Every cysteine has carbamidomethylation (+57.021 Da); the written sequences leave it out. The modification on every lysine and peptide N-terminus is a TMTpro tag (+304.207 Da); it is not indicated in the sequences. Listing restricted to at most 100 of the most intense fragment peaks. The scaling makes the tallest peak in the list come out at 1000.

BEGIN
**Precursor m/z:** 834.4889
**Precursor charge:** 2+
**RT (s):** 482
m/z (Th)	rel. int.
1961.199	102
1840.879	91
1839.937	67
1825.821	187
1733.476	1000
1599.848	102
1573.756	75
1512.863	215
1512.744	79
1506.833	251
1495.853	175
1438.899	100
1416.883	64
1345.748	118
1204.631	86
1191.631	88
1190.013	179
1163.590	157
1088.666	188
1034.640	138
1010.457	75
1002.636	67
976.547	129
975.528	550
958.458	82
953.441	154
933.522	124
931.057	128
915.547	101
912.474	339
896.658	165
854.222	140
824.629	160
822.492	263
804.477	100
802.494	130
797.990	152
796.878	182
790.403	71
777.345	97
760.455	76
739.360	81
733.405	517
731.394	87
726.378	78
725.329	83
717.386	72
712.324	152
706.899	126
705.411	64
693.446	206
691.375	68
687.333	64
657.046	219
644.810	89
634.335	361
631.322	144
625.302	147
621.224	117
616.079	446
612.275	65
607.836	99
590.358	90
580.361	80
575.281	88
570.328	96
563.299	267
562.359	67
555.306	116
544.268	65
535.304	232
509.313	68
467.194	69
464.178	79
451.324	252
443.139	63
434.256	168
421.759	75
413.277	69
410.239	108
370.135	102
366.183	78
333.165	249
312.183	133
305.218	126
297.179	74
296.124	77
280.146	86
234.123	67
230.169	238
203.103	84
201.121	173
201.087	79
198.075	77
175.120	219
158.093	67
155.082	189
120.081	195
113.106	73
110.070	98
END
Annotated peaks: {"451.32": "y_1+", "580.36": "y_2+", "693.45": "y_3+", "822.49": "y_4+", "1034.64": "y_6+", "434.26": "b_1+", "563.30": "b_2+", "634.34": "b_3+", "733.41": "b_4+", "975.53": "b_6+", "804.48": "y_4-H2O+", "509.31": "y_6-NH3++", "535.30": "a_2+", "705.41": "a_4+"}
Candidate: EEAVLELEK (near certain)
Precursor error: -0.4 ppm | Bond coverage: 8 of 8 | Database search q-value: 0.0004 | Residues whose order the peaks leave open: none

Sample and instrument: organism=Homo sapiens. Recorded for this sample: run type: fraction series; material: spinal cord tissue; extract: high-pH reversed-phase peptide fraction; fraction: 54. Protein cleavage by trypsin. Peptides were fragmented with HCD and the spectra were recorded on Orbitrap Astral.